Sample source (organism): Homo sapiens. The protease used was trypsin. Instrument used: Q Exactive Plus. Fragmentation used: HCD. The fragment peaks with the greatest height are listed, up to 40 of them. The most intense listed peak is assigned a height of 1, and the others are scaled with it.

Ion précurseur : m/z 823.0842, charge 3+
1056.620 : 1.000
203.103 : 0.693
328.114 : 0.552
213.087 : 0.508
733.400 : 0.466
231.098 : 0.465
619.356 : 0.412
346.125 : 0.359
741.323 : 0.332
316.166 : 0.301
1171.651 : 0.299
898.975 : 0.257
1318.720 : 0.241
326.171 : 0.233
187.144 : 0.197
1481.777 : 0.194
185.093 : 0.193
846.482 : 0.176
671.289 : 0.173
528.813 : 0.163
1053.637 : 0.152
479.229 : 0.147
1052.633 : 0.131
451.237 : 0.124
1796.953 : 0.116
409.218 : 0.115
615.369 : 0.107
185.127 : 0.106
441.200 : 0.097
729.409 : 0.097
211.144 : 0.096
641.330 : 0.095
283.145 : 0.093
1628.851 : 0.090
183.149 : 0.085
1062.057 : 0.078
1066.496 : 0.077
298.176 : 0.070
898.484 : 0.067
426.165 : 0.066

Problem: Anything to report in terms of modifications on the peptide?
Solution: Yes: a heavy SILAC label on R21.

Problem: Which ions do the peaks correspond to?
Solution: y1 +R[Label:13C(6)15N(4)] = 185.127, y3 +SH = 409.218, y5 +PI = 619.356, y6 +N = 733.400, y7 +I = 846.482, y9 +PL = 1056.620, y9^2 = 528.813, y10 +D = 1171.651, y11 +F = 1318.720, y12 +Y = 1481.777, y13 +F = 1628.851, y15 +PA = 1796.953, y15^2 = 898.975, b2 +TE = 231.098, b3 +D = 346.125, b6 +PDL = 671.289, b2-H2O = 213.087, b3-H2O = 328.114, a2 = 203.103, LP-CO internal = 183.149, LP internal = 211.144, PIS internal = 298.176, PAF internal = 316.166, PDL internal = 326.171, YFD internal = 426.165, DPDL internal = 441.200, PAFY internal = 479.229, PDLPAF internal = 641.330, PAFYFD internal = 741.323

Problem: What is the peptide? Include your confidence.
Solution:
1. TEDPDLPAFYFDPLINPISHR[Label:13C(6)15N(4)] 0.90

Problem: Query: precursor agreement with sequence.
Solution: Taking 823.0771 as the calculated m/z, the error equals +8.6 ppm.

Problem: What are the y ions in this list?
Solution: y1, y3, y5, y6, y7, y9, y10, y11, y12, y13 and y15.

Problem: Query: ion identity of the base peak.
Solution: m/z 1056.620 is assigned as y9, that is, the last 9 residues (PLINPISHR), charge 1+.